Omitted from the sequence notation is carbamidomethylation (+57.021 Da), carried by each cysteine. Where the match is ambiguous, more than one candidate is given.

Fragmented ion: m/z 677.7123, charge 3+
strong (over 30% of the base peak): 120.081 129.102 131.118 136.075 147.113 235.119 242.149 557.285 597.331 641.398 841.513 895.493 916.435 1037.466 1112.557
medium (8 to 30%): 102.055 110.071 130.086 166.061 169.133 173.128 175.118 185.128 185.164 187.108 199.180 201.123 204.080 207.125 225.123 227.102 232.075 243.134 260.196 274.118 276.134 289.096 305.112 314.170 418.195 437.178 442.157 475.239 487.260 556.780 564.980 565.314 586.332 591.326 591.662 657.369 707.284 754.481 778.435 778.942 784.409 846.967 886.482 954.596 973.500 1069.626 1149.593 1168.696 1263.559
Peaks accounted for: y1 = 147.113, y2 = 260.196, y6 = 641.398, y7 = 754.481, y8 = 841.513, y9 = 954.596, y10 = 1069.626, y11 = 1168.696, y15^2+ = 778.435, y16^2+ = 846.967, y16^3+ = 564.980, y17^2+ = 895.493, y17^3+ = 597.331, b2 = 242.149, y1-18 = 129.102, y1-17 = 130.086, b2-17 = 225.123, internal PHSN(+0.98) = 437.178, imm H = 110.071, y16^3+ 13C = 565.314, y15^2+ 13C = 778.942
ID: LQPHSN(+0.98)GKVDLSLPNIGIK
ID confidence: very strong
Modified residues: deamidation on N6; Formula: C90H151N25O28; Calculated mass: 2030.1160 Da; Backbone bonds with an ion: 11 of 18; Protein match: Mevalonate kinase (MVK, Q03426); Location: 41-59; Species: Homo sapiens; Precursor neutral mass: 2030.115 Da; Residues whose order the peaks leave open: L1-Q2, S5-K8, P14-G17

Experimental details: Taxon: Homo sapiens. The sample: clinical group: histologically normal; time: fetal; material: liver; extract: SDS-PAGE gel protein fractionation; method: gel fractionation, LTQ Orbitrap Velos; fraction: 13. The proteins underwent trypsin digestion. Fragmentation used: HCD.